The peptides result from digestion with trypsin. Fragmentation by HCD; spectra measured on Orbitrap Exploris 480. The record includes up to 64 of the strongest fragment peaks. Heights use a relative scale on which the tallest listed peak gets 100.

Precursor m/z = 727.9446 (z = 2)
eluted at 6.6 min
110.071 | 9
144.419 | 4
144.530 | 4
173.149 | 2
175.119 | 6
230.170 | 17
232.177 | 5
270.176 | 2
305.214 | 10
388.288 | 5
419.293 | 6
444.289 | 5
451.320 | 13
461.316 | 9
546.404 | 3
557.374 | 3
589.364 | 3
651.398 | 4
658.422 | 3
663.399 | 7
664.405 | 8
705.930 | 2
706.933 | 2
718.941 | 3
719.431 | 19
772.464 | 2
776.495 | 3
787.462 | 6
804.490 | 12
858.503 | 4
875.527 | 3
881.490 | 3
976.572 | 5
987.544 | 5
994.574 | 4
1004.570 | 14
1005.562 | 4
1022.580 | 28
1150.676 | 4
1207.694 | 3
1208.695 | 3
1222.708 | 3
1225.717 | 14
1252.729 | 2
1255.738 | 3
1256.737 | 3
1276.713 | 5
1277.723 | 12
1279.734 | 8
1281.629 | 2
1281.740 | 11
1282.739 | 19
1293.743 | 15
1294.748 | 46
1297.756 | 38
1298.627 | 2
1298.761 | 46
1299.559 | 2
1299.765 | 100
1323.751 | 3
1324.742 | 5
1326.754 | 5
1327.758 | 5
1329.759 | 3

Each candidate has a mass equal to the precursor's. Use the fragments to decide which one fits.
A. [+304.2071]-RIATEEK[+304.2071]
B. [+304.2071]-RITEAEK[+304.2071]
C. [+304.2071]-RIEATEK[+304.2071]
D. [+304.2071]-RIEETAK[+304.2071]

B, which is [+304.2071]-RITEAEK[+304.2071].

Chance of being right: 0.98
Peak labels: 451.320 -> y1 | 651.398 -> y3 | 881.490 -> y5 | 994.574 -> y6 | 461.316 -> b1 | 804.490 -> b4 | 875.527 -> b5 | 1004.570 -> b6 | 976.572 -> y6-H2O | 557.374 -> b2-NH3 | 658.422 -> b3-NH3 | 787.462 -> b4-NH3 | 858.503 -> b5-NH3 | 987.544 -> b6-NH3 | 546.404 -> a2 | 776.495 -> a4 | 718.941 -> precursor-H2O++ | 719.431 -> precursor-NH3++ | 305.214 -> tag ion